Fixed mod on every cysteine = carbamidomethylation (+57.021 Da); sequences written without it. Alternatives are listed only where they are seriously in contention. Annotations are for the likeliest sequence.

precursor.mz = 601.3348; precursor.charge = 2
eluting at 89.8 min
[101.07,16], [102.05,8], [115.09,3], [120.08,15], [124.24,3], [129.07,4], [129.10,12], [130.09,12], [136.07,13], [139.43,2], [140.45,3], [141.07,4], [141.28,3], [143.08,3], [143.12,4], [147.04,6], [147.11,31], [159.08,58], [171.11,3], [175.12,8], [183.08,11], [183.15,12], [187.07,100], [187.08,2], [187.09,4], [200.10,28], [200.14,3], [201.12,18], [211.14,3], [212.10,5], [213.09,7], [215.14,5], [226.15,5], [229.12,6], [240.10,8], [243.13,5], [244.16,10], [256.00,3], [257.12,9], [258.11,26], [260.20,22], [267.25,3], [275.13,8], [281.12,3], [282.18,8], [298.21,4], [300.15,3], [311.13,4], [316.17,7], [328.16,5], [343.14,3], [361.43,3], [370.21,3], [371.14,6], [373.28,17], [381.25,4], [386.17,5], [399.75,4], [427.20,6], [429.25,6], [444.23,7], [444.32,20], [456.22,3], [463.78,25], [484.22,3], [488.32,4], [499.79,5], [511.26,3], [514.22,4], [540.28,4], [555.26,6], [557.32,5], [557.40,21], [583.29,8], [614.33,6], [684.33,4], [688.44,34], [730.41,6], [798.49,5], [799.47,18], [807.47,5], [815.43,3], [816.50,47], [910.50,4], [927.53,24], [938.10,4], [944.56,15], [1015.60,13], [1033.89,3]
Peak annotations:
y1 147.11
y2 260.20
y3 373.28
y4 444.32
y5 557.40
y6 688.44
y7 816.50
y8 944.56
y9 1015.60
b2 187.07
b3 258.11
b4 386.17
b5 514.22
y1-H2O 129.10
y1-NH3 130.09
y7-NH3 799.47
y8-NH3 927.53
y9-NH3²⁺ 499.79
b3-H2O 240.10
a2 159.08
int. AA-CO 115.09
int. AA 143.08
int. AQ 200.10
int. QQ 257.12
int. LAL 298.21
int. MLA 316.17
int. AQQ 328.16
int. MLAL 429.25
int. QMLA 444.23
immonium Q 101.07
Best hit: DAAQQMLALLK
Match probability: 99%
Modified residues: none; Chemical formula: C52H92N14O16S; Calculated monoisotopic mass: 1200.6536 Da; Mass error: +1.2 ppm; Share of listed intensity explained: 64%; Bonds covered: 9 of 10; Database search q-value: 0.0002; Stretches of unproven order: D1-A2

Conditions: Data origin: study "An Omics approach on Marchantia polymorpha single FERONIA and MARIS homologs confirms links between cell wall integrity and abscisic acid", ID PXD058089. Sample origin: Marchantia polymorpha. Recorded for this sample: run type: fraction series; material: thallus with rhizoids; pooled conditions: Tak-1, Tak-2, Mpfer-1, Mpmri-1; extract: strong cation exchange fractionation; fraction: SCX fraction 6. Peptides were produced with trypsin as the protease. How were the spectra acquired? On Q Exactive Plus, using HCD.